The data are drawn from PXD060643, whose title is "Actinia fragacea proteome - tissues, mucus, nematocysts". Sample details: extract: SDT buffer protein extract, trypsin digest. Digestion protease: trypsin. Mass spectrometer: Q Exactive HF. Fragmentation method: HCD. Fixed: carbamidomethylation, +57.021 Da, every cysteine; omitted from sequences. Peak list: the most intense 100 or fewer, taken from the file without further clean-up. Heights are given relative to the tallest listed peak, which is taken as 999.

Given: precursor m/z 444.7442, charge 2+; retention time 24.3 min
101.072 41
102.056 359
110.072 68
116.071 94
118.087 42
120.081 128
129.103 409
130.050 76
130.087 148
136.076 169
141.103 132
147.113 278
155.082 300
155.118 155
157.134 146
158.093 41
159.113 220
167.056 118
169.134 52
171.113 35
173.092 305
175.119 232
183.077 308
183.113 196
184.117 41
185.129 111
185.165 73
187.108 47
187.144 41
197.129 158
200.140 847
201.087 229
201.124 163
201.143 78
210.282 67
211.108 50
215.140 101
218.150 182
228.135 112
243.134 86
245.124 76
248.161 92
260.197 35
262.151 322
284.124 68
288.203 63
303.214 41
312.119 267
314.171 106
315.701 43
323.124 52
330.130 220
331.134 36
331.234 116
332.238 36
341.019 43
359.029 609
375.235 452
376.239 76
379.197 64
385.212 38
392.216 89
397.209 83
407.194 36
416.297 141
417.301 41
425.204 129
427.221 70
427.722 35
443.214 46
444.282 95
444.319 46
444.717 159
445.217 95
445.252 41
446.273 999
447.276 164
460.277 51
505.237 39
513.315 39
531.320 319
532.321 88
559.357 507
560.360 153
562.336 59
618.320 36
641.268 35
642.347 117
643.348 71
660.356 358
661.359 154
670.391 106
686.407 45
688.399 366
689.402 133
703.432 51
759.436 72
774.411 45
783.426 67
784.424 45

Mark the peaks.
175.119 is y1, 262.151 is y2, 375.235 is y3, 559.357 is y5, 688.399 is y6, 759.436 is y7, 201.087 is b2, 330.130 is b3, 158.093 is y1-NH3, 245.124 is y2-NH3, 670.391 is y6-H2O, 183.077 is b2-H2O, 312.119 is b3-H2O, 425.204 is b4-H2O, 102.056 is a1, 173.092 is a2, 314.171 is internal-AEL, 385.212 is internal-AELA, 331.134 is b3 isotope, 376.239 is y3 isotope, 560.360 is y5 isotope, 689.402 is y6 isotope

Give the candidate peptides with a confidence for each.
{"EAELALSR": "near certain, 99%"}

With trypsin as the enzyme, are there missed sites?
It has none.

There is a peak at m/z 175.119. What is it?
m/z 175.119 is y1: the last residue (R), charge 1+.

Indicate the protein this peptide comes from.
Major antigen-like (LOC116302483, A0A6P8IMP2, Actinia tenebrosa), residues 1290 to 1297.

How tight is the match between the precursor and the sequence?
Calc. m/z 444.7429, error +2.9 ppm.